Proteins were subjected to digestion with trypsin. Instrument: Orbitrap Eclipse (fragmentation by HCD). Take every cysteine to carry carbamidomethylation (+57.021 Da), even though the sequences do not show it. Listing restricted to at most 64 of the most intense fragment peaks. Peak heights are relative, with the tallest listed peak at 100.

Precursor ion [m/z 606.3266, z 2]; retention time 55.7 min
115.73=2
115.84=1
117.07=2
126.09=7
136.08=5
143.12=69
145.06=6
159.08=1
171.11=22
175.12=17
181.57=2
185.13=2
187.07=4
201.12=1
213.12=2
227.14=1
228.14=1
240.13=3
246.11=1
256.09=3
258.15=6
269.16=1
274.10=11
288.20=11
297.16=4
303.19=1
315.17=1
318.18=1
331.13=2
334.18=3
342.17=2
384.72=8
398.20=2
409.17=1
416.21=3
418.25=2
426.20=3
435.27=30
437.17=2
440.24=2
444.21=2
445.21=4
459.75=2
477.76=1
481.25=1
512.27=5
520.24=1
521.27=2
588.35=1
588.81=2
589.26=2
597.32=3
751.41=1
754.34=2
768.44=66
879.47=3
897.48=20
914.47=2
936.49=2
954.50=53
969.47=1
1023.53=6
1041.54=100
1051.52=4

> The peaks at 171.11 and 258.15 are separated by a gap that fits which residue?
The gap amounts to 87.04; the matching residue is serine (S) at residue mass 87.03.

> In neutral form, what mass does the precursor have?
The expression (m/z − 1.00728) × 2 evaluates to 1210.639 Da.

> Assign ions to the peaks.
117.07 -> internal SG-CO | 126.09 -> immonium K(ac)-NH3 | 136.08 -> immonium Y | 143.12 -> a2 | 145.06 -> internal SG | 159.08 -> internal GE-CO | 171.11 -> b2 | 175.12 -> y1 | 187.07 -> internal GE | 201.12 -> internal LS | 240.13 -> b3-H2O | 256.09 -> internal SGE-H2O | 258.15 -> b3 | 274.10 -> internal SGE | 288.20 -> y2 | 297.16 -> b4-H2O | 315.17 -> b4 | 318.18 -> internal K(+42.01)F | 334.18 -> internal YK(+42.01) | 384.72 -> y5++ | 416.21 -> a5 | 418.25 -> y3-NH3 | 426.20 -> b5-H2O | 435.27 -> y3 | 437.17 -> internal SGEY | 440.24 -> y6-H2O++ | 444.21 -> b5 | 477.76 -> y7++ | 481.25 -> internal YK(+42.01)F | 512.27 -> y8-H2O++ | 520.24 -> internal GEYK(+42.01) | 521.27 -> y8++ | 588.35 -> y4-NH3 | 589.26 -> b6-H2O | 597.32 -> prec-H2O++ | 751.41 -> y5-NH3 | 768.44 -> y5 | 879.47 -> y6-H2O | 897.48 -> y6 | 936.49 -> y7-H2O | 954.50 -> y7 | 1023.53 -> y8-H2O | 1041.54 -> y8

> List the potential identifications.
GLSGEYK(+42.01)FLR, probability 0.99

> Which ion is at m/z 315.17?
m/z 315.17 is assigned as b4, that is, the first 4 residues (GLSG), charge 1+.

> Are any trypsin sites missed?
None.

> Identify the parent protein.
Transposon Ty1-DR6 Gag polyprotein (TY1A-DR6, P0CX70), residues 316 to 325 (other genes whose proteins hold it: 50).

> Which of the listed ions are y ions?
y1, y2, y3, y5, y6, y7 and y8.